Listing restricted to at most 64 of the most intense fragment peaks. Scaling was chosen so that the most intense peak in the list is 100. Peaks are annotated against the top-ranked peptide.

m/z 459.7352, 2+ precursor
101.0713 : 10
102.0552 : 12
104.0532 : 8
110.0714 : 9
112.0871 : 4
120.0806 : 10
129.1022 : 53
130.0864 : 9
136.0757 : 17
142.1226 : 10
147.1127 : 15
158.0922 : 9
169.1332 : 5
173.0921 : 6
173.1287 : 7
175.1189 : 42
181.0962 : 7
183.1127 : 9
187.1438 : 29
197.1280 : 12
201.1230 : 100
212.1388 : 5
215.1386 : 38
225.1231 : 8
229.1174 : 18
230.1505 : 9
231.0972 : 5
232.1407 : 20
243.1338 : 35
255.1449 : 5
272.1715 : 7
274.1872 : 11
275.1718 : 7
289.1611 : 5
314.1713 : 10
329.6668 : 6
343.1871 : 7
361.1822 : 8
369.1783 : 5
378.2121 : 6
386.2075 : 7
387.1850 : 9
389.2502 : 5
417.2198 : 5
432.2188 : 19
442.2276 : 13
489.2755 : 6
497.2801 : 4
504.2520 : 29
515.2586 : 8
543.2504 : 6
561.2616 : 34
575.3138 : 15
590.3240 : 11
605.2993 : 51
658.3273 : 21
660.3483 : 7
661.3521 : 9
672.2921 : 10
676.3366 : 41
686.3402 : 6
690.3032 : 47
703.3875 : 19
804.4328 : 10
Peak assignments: 175.1189: y(1); 289.1611: y(2); 417.2198: y(3); 504.2520: y(4); 605.2993: y(5); 676.3366: y(6); 243.1338: b(2); 314.1713: b(3); 158.0922: y(1)-NH3; 658.3273: y(6)-H2O; 329.6668: y(6)-H2O++; 386.2075: y(7)-H2O++; 225.1231: b(2)-H2O; 102.0552: a(1); 215.1386: a(2); 101.0713: Q immonium; 112.0871: R-NH3 immonium
What it could be:
#1 (+27.99)-TIATSQNR	0.65
#2 T(+27.99)IATSQNR	0.15
The peaks do not settle the modification site.
From protein: Prohibitin-2 (Phb2, O35129)
Organism: Mus musculus
Precursor neutral mass: 917.456 Da

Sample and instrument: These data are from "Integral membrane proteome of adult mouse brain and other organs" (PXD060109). Organism of origin: Mus musculus. Sample details: genotype: wild type; material: spleen; extract: integral membrane fraction (carbonate-extracted); time: adult. The proteins underwent trypsin digestion.